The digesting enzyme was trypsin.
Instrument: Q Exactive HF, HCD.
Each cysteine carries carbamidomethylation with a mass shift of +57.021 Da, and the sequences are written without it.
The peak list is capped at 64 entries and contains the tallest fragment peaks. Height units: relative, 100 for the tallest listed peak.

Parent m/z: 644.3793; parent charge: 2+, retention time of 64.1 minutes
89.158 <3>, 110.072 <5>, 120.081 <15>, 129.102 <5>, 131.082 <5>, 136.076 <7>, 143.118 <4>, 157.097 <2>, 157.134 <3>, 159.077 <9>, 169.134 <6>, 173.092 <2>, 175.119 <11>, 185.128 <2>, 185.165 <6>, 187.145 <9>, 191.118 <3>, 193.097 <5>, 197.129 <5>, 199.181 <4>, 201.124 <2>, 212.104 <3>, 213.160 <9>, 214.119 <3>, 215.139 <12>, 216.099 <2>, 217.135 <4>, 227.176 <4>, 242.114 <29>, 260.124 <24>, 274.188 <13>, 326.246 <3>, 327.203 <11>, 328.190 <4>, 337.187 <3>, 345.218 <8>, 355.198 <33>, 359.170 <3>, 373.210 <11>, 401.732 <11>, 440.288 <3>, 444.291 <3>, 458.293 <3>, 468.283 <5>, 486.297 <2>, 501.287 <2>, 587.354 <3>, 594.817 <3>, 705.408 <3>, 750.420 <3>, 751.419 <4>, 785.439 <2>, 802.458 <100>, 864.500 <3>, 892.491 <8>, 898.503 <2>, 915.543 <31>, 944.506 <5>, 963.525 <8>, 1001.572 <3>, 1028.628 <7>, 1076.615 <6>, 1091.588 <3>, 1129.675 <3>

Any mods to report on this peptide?
Nope.

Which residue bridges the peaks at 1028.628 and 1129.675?
Peak-to-peak difference 101.047; matches threonine (T), residue mass 101.048.

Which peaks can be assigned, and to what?
802.458 y7 | 355.198 b4-H2O | 915.543 y8 | 242.114 b3-H2O | 260.124 b3 | 120.081 immonium F | 215.139 internal-TI | 373.210 b4 | 175.119 y1 | 401.732 y7++ | 187.145 internal-TI-CO | 159.077 b2 | 1028.628 y9 | 197.129 internal-TI-H2O | 129.102 internal-VG-CO | 131.082 a2 | 468.283 b5-H2O | 199.181 internal-IL-CO | 227.176 internal-IL | 212.104 internal-PN | 359.170 internal-PNF | 705.408 y6 | 444.291 y4 | 1129.675 y10 | 173.092 internal-AT | 785.439 y7-NH3 | 157.097 internal-VG | 486.297 b5

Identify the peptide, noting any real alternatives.
SATILPNFVGLR [99%]

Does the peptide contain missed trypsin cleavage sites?
No site was missed.

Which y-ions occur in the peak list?
y1, y4, y6, y7, y8, y9 and y10.

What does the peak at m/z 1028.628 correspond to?
m/z 1028.628 is y9: the last 9 residues (ILPNFVGLR), charge 1+.

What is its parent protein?
Mitochondrial ribosomal protein S19 (VDGE_30823, A0A444S1P4), residues 65 to 76 (other genes whose proteins hold it: 1).